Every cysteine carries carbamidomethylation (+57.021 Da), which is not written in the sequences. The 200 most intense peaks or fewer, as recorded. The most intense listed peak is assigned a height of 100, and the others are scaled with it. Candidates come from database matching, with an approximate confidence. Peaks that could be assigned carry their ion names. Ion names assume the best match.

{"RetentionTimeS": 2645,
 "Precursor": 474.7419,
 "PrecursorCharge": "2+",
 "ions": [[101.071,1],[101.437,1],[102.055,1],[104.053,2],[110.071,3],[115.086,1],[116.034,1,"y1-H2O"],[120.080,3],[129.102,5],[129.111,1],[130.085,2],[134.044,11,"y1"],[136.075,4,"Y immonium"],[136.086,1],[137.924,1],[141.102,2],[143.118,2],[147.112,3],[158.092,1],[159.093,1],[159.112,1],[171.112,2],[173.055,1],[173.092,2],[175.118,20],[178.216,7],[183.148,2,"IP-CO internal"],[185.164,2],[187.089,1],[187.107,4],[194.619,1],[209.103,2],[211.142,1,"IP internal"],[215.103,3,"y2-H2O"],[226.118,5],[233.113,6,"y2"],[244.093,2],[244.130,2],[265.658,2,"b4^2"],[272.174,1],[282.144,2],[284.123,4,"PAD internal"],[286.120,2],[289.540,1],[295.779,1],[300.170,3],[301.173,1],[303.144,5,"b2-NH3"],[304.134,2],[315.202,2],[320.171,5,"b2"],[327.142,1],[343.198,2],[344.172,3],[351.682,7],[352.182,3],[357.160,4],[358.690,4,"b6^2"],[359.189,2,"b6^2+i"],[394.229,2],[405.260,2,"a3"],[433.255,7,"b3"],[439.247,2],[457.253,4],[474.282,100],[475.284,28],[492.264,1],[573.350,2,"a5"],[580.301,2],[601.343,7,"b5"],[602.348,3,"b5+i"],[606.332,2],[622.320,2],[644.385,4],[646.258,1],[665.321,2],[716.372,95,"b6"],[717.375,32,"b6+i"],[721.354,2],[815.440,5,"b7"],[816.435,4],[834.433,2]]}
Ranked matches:
1) YRIPADVD (0.99)
Modified residues: none; Formula: C42H65N11O14; Calculated mass: 947.4712 Da; Error: -2.1 ppm; Cleavages seen: 6 of 7; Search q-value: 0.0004; Protein match: Alpha-crystallin B chain (CRYAB, P02511); Protein positions: 122-129; Residues whose order the peaks leave open: Y1-R2

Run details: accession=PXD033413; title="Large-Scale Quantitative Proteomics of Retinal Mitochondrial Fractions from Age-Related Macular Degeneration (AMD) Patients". The biological material was derived from Homo sapiens. Sample conditions: material: retinal pigment epithelium, organelle-enriched fraction; clinical group: no AMD (Minnesota Grading System stage 1). Proteolysis: trypsin. Instrument = Orbitrap Fusion Lumos.